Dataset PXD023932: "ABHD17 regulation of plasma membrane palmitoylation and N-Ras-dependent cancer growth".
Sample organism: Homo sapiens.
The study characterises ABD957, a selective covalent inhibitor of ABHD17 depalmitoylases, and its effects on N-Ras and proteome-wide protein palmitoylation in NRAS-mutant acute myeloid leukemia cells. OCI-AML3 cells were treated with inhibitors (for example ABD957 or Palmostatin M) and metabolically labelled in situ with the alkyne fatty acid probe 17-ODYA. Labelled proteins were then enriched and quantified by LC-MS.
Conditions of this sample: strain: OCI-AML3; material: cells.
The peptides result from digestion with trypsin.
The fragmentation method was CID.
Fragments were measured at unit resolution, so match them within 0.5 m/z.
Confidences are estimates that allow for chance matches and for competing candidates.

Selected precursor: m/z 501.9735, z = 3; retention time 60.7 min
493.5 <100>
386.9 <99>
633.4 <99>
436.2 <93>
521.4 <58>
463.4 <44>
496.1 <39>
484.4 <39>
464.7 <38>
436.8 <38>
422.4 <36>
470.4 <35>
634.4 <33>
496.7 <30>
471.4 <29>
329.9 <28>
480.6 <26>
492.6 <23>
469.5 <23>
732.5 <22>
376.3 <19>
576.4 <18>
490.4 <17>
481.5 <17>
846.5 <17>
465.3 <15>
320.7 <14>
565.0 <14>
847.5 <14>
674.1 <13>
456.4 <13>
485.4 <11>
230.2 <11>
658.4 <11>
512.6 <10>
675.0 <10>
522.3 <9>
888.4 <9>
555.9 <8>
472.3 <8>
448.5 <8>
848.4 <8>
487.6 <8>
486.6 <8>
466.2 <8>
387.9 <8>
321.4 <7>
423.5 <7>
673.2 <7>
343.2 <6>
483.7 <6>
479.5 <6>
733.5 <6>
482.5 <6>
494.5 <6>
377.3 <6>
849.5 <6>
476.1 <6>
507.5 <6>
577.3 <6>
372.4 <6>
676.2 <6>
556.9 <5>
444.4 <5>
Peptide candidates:
1) (+229.16)-KYHNVGLSK(+229.16), fair
2) K(+229.16)YHNVGLSK(+229.16), speculative
Observed mass: 1502.899 Da
Peak assignments for the first candidate:
493.5 <100> (a2)
386.9 <99> (b4²⁺)
633.4 <99> (y4)
436.2 <93> (b5²⁺)
521.4 <58> (b7²⁺)
463.4 <44> (y2)
496.1 <39> (precursor-H2O³⁺)
484.4 <39> (?)
464.7 <38> (b6²⁺)
436.8 <38> (?)
422.4 <36> (?)
470.4 <35> (?)
634.4 <33> (y4 isotope)
496.7 <30> (?)
471.4 <29> (?)
329.9 <28> (b3²⁺)
480.6 <26> (?)
492.6 <23> (y7²⁺)
469.5 <23> (?)
732.5 <22> (y5)
376.3 <19> (y1)
576.4 <18> (y3)
490.4 <17> (?)
481.5 <17> (?)
846.5 <17> (y6)
465.3 <15> (?)
320.7 <14> (?)
565.0 <14> (b8²⁺ or y8-H2O²⁺)
847.5 <14> (?)
674.1 <13> (?)
456.4 <13> (?)
485.4 <11> (?)
230.2 <11> (?)
658.4 <11> (b3)
512.6 <10> (?)
675.0 <10> (?)
522.3 <9> (?)
888.4 <9> (?)
555.9 <8> (b8-H2O²⁺)
472.3 <8> (?)
448.5 <8> (?)
848.4 <8> (?)
487.6 <8> (?)
486.6 <8> (?)
466.2 <8> (?)
387.9 <8> (?)
321.4 <7> (?)
423.5 <7> (?)
673.2 <7> (?)
343.2 <6> (?)
483.7 <6> (?)
479.5 <6> (?)
733.5 <6> (y5 isotope)
482.5 <6> (?)
494.5 <6> (?)
377.3 <6> (y1 isotope)
849.5 <6> (?)
476.1 <6> (?)
507.5 <6> (?)
577.3 <6> (y3 isotope)
372.4 <6> (?)
676.2 <6> (?)
556.9 <5> (?)
444.4 <5> (?)